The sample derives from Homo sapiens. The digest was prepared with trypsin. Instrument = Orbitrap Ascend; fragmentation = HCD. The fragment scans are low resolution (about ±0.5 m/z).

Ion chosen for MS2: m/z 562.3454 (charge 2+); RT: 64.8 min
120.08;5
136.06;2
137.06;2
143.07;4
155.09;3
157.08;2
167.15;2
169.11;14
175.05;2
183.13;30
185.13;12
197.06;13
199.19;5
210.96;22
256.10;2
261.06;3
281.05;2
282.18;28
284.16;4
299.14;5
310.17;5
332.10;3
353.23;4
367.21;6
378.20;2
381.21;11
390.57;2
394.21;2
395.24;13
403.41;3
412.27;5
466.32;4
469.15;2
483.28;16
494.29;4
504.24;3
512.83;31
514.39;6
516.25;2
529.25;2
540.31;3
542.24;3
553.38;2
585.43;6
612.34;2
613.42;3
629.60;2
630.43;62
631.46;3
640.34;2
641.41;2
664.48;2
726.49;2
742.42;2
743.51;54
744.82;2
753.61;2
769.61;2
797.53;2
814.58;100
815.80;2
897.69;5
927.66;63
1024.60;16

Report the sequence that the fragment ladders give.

A precursor at m/z 562.3454 with charge 2+ means a neutral mass of 1122.676 Da.

The y ions, taken from the C-terminus, build up from water plus a proton (19.018):
y 185.13: +166.11 = an unread stretch
y 299.14: +114.01 = N
y 412.27: +113.13 = L/I
y 483.28: +71.01 = A
y 630.43: +147.15 = F
y 743.51: +113.08 = L/I
y 814.58: +71.07 = A
y 927.66: +113.08 = L/I
y 1024.60: +96.94 = P
Subtract the last y ion from the whole peptide (MH+): 99.08 = V

The b-ion series, read from the N-terminus, with a start of 1.007 (one proton):
b2 197.06: +196.05 = a mass that would fit P + V
b3 310.17: +113.11 = L/I
b4 381.21: +71.04 = A
b5 494.29: +113.08 = L/I
b6 641.41: +147.12 = F

That gives VPLALFALN[gap 166.11]; these steps do not settle the rest. L = Leu or Ile.

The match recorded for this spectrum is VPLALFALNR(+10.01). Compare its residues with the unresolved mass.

- R(+10.01): calculated 166.109, observed 166.11
Peptide mass: 1122.679 Da (calculated).

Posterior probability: 99%
Peak identities: [(814.58, "y(7)"), (927.66, "y(8)"), (630.43, "y(5)"), (743.51, "y(6)"), (512.83, "y(9)(2+)"), (282.18, "a(3) or y(2)-17"), (483.28, "y(4)"), (1024.60, "y(9)"), (169.11, "a(2)"), (395.24, "y(3)-17"), (197.06, "b(2)"), (185.13, "y(1)"), (381.21, "b(4)"), (310.17, "b(3)"), (412.27, "y(3)"), (120.08, "immonium F"), (299.14, "y(2)"), (353.23, "a(4)"), (494.29, "b(5)"), (631.46, "y(5)+i"), (726.49, "y(6)-17"), (612.34, "y(5)-18"), (394.21, "y(3)-18"), (167.15, "y(1)-18"), (641.41, "b(6)")]